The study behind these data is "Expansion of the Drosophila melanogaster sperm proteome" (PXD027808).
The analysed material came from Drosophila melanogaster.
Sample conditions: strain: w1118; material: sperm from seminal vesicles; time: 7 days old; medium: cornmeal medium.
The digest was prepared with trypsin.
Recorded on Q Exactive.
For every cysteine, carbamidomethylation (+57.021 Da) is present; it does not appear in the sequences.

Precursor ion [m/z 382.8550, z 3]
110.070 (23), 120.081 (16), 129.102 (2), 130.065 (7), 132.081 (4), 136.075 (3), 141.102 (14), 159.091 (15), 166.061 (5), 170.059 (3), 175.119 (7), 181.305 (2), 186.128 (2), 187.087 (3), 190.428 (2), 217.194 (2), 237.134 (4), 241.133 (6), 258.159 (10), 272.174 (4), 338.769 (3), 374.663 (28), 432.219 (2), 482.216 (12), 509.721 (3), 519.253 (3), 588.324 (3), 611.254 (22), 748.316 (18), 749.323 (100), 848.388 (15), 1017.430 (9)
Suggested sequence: LWVHECFR
Assignment confidence: 0.98
Not ruled out: n/a
Error: -0.8 ppm
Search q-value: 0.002
Observed mass: 1145.543 Da
Fragment annotation: {"110.070": "imm H", "120.081": "imm F", "159.091": "imm W", "175.119": "y(1)", "237.134": "internal VH", "272.174": "a(2)", "374.663": "y(5)(2+)", "482.216": "y(3)", "611.254": "y(4)", "748.316": "y(5)"}